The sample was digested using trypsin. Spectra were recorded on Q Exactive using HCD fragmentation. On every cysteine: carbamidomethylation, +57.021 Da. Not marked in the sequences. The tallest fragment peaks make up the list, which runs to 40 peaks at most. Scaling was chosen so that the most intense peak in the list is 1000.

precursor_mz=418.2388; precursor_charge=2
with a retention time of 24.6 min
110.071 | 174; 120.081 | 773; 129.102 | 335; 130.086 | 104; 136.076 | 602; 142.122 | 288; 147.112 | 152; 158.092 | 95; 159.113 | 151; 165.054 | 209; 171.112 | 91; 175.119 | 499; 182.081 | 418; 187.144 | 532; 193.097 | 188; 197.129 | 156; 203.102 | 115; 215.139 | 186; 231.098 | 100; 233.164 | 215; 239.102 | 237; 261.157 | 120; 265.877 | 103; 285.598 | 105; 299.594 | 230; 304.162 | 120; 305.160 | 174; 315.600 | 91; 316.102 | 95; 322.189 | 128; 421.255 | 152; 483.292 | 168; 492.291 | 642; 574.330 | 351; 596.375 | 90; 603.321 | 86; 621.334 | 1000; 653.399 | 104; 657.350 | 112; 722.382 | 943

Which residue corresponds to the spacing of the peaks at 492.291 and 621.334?
The observed gap, 129.043, agrees with the residue mass of glutamate (E), 129.043.

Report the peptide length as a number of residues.
7 residues long.

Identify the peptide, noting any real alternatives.
ITEAVFR (confidence 0.99)

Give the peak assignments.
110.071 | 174 none; 120.081 | 773 Imm-F; 129.102 | 335 none; 130.086 | 104 none; 136.076 | 602 none; 142.122 | 288 none; 147.112 | 152 none; 158.092 | 95 y1-NH3; 159.113 | 151 none; 165.054 | 209 none; 171.112 | 91 internal-AV; 175.119 | 499 y1; 182.081 | 418 none; 187.144 | 532 a2; 193.097 | 188 none; 197.129 | 156 b2-H2O; 203.102 | 115 internal-TE-CO; 215.139 | 186 b2; 231.098 | 100 internal-TE; 233.164 | 215 none; 239.102 | 237 none; 261.157 | 120 none; 265.877 | 103 none; 285.598 | 105 none; 299.594 | 230 none; 304.162 | 120 none; 305.160 | 174 y2-NH3; 315.600 | 91 none; 316.102 | 95 none; 322.189 | 128 y2; 421.255 | 152 y3; 483.292 | 168 none; 492.291 | 642 y4; 574.330 | 351 none; 596.375 | 90 none; 603.321 | 86 y5-H2O; 621.334 | 1000 y5; 653.399 | 104 none; 657.350 | 112 none; 722.382 | 943 y6

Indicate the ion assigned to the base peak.
The peak at m/z 621.334 is assigned to y5, which represents the last 5 residues (EAVFR), charge 1+.

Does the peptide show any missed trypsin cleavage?
Zero missed sites.

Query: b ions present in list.
b2.

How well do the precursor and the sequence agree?
The error is +3.7 ppm, given a calculated m/z of 418.2373.